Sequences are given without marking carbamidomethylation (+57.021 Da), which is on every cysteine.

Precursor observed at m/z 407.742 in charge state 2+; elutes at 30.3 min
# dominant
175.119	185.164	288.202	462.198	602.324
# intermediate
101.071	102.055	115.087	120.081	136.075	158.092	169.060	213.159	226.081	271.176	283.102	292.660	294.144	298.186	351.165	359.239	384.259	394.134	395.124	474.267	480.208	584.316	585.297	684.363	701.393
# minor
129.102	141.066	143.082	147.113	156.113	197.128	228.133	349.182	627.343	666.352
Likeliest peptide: LVQDAIR
Est. probability: 0.99
Monoisotopic mass: 813.4709 Da; Intensity explained: 65%; From protein: Uncharacterized protein (Mp_4g08550, A0AAF6B7T0); Observed mass: 813.469 Da
Ions assigned: Imm-Q (101.07), y1-17 (158.09), y1 (175.12), a2 (185.16), b2 (213.16), int. VQ (228.13), y2-17 (271.18), y2 (288.20), y5-18^2 (292.66), y3 (359.24), y4 (474.27), y5-18 (584.32), y5-17 (585.30), y5 (602.32), y6-17 (684.36), y6 (701.39)

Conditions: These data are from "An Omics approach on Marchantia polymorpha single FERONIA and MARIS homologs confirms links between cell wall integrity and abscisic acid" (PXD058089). The origin of the sample is Marchantia polymorpha. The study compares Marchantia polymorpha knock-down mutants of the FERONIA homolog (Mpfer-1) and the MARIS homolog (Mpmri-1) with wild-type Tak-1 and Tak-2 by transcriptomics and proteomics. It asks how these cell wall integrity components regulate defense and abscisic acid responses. Sample conditions: run type: fraction series; material: thallus with rhizoids; pooled conditions: Tak-1, Tak-2, Mpfer-1, Mpmri-1; extract: strong cation exchange fractionation; fraction: SCX fraction 5. The peptides result from digestion with trypsin. MS instrument: Q Exactive Plus | fragmentation: HCD.